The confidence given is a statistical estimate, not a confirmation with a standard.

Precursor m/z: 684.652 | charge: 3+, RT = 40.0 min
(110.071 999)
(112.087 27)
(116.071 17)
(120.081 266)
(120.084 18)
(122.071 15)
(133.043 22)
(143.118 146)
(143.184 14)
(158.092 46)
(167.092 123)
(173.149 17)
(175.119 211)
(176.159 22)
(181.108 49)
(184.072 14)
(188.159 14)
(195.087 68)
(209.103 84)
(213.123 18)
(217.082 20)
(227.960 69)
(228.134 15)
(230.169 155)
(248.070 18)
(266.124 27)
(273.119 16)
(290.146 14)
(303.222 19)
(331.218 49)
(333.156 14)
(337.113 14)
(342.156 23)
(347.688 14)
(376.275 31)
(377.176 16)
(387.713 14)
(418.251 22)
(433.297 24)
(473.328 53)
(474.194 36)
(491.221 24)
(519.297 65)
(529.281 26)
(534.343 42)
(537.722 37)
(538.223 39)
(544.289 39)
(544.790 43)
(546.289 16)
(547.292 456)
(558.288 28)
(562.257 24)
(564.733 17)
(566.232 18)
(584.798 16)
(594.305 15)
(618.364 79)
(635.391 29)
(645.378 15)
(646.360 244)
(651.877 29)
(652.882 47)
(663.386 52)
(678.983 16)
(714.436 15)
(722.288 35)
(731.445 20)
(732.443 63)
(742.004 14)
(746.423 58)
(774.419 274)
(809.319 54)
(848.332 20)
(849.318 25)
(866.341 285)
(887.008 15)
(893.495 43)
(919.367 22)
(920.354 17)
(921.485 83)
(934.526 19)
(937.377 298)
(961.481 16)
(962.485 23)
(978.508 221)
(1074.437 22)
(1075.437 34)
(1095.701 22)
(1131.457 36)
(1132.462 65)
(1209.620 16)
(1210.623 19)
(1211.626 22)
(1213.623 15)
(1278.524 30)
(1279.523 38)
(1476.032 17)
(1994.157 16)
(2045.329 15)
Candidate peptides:
1. (tmt)-TSEVQFGHAGSC(cam)ANSDR (confidence 99%)
Elemental formula: C80[13C]4H131N26[15N]O31S
Share of listed intensity explained: 80%
Measured neutral mass: 2050.934 Da
Fragment matches:
175.119 y1
290.146 y2
377.176 y3
491.221 y4
562.257 y5
722.288 y6
809.319 y7
866.341 y8
937.377 y9
1074.437 y10
537.722 y10(2+)
1131.457 y11
566.232 y11(2+)
1278.524 y12
331.218 b1
418.251 b2
547.292 b3
646.360 b4
774.419 b5
921.485 b6
978.508 b7
558.288 b8(2+)
158.092 y1-NH3
273.119 y2-NH3
474.194 y4-NH3
848.332 y8-H2O
849.318 y8-NH3
919.367 y9-H2O
920.354 y9-NH3
529.281 b3-H2O
961.481 b7-NH3
584.798 b9-H2O(2+)
303.222 a1
519.297 a3
618.364 a4
746.423 a5
893.495 a6
167.092 internal GH-CO
181.108 internal HA-CO
195.087 internal GH
209.103 internal HA
217.082 internal SE
228.134 internal VQ
248.070 internal SC(cam)
266.124 internal GHA
333.156 internal QFG
342.156 internal FGH
110.071 immonium H
112.087 immonium R-NH3
120.081 immonium F
133.043 immonium C(cam)
230.169 intact tag
538.223 y10(2+) isotope
1279.523 y12 isotope

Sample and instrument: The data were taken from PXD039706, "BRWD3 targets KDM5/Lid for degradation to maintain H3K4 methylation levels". The sample was obtained from Drosophila melanogaster. Conditions of this sample: material: embryos; time: 18-24 h after egg laying; extract: anti-HA immunoprecipitation; mixed conditions: BRWD3-HA IP and Oregon-R control IP, 3 replicates each. Proteins were digested with trypsin. Fragmentation: HCD; instrument: Orbitrap Fusion.